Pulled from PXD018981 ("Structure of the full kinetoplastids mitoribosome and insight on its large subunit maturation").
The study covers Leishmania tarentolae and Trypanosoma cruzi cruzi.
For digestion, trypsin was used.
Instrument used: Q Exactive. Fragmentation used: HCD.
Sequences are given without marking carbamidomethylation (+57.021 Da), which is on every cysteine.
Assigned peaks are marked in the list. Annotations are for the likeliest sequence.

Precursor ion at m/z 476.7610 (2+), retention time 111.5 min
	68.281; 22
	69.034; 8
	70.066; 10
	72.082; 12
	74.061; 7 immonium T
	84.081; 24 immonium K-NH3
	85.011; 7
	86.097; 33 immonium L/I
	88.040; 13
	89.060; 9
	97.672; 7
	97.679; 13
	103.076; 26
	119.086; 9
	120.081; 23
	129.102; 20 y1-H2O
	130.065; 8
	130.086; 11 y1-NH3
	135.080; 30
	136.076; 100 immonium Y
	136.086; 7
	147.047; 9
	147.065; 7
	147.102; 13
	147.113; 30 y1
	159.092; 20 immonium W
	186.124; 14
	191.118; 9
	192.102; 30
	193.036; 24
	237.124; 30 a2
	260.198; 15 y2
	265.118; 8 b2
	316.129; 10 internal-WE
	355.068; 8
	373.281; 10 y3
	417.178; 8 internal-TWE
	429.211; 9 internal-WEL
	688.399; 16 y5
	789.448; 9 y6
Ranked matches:
  YTWELLK [confident, 99%]
Modifications: none
Elemental formula: C47H69N9O12
Theoretical neutral mass: 951.5066 Da
Mass error: +0.9 ppm
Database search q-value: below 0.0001
Order not fixed by the main ion series: W3-E4